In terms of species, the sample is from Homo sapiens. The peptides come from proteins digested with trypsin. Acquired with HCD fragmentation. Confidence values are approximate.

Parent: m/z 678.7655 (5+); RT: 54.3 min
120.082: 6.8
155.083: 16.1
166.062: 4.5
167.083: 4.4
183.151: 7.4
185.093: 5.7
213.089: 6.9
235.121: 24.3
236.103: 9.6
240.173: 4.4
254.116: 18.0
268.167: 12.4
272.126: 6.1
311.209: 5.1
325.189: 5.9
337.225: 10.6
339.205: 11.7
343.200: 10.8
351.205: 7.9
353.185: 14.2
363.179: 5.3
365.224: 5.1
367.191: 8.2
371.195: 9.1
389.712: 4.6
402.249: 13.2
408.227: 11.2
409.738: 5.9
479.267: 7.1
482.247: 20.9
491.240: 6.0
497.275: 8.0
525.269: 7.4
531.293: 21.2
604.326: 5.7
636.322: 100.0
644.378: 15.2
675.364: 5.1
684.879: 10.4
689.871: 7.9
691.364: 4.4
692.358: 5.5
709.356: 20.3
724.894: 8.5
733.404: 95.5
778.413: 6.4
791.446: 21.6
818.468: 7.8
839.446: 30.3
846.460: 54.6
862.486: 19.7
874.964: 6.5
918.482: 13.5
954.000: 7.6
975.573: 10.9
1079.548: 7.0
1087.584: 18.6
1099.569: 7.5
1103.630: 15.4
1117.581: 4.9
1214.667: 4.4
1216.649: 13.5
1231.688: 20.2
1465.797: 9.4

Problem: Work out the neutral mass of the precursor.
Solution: It comes to 3388.791 Da, via (m/z − 1.00728) × 5.

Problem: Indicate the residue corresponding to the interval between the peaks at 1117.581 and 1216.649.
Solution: The residue mass of valine (V) is 99.068, which matches the gap of 99.068.

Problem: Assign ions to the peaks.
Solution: 402.249 -> y3 | 531.293 -> y4 | 644.378 -> y5 | 791.446 -> y6 | 862.486 -> y7 | 975.573 -> y8 | 1103.630 -> y9 | 1231.688 -> y10 | 684.879 -> y11^2 | 1465.797 -> y12 | 733.404 -> y12^2 | 839.446 -> y14^2 | 874.964 -> y15^2 | 918.482 -> y16^2 | 954.000 -> y17^2 | 1087.584 -> y20^2 | 482.247 -> b5 | 636.322 -> b7 | 846.460 -> b9 | 1117.581 -> b12 | 1216.649 -> b13 | 1214.667 -> y10-NH3 | 724.894 -> y12-NH3^2 | 1099.569 -> b12-H2O | 818.468 -> a9 | 675.364 -> precursor-NH3^5 | 155.083 -> int(PG) | 167.083 -> int(PS-H2O) | 185.093 -> int(PS) | 213.089 -> int(PD) | 235.121 -> int(PH) | 254.116 -> int(PSS-H2O) | 268.167 -> int(GPI) | 272.126 -> int(PSS) | 339.205 -> int(PGLA) | 343.200 -> int(LASA) | 351.205 -> int(PGPV) | 363.179 -> int(PHQ) | 365.224 -> int(PGPI) | 371.195 -> int(PSSV) | 491.240 -> int(PHQQ) | 497.275 -> int(PGLASA) | 525.269 -> int(PSSVPG) | 604.326 -> int(PHQQL) | 120.082 -> immonium F

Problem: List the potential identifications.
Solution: MPGPVPGPIPSSVPGLASAPDPHQQLAFLEINR (prob. 98%)

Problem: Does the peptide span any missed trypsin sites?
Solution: Missed sites: 0.

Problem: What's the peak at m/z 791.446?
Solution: m/z 791.446 is assigned as y6, that is, the last 6 residues (FLEINR), charge 1+.

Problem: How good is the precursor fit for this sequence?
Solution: The theoretical m/z is 678.7593, which gives an error of +9.1 ppm.